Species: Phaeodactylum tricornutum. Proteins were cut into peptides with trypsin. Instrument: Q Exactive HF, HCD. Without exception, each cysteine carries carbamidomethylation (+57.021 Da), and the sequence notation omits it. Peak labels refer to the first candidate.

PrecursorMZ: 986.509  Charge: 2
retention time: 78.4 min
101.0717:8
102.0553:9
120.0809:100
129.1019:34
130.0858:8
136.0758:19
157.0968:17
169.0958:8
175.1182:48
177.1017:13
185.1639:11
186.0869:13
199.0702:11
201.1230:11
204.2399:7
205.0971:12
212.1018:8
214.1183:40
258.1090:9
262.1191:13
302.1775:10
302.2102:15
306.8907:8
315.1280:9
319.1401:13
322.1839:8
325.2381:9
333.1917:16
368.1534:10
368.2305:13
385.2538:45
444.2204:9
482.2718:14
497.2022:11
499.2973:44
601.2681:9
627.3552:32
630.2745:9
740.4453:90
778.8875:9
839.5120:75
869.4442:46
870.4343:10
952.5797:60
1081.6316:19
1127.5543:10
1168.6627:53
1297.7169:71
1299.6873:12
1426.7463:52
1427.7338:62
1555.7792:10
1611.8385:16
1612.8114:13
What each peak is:
mz,ion
175.12,y1
385.25,y3
499.30,y4
627.36,y5
740.45,y6
839.51,y7
952.58,y8
1081.63,y9
1168.66,y10
1297.72,y11
1426.75,y12
1611.84,y14
157.10,b2
214.12,b3
368.23,y3-NH3
482.27,y4-NH3
129.10,a2
177.10,int. GF-CO
186.09,int. GQ
205.10,int. GF
212.10,int. NP
258.11,int. QE
262.12,int. GGF
315.13,int. GQE
319.14,int. GGFG
101.07,imm(Q)
102.06,imm(E)
120.08,imm(F)
Best hit: VGGFGQEESEIVLQNPIR (confidence 0.99)
Calculated mass: 1971.0062 Da
Backbone bonds with an ion: 14 of 17
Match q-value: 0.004
Protein's organism: Phaeodactylum tricornutum
Cleavage: one end was not made by the enzyme
Stretches of unproven order: V1-G2, G5-Q6, P16-I17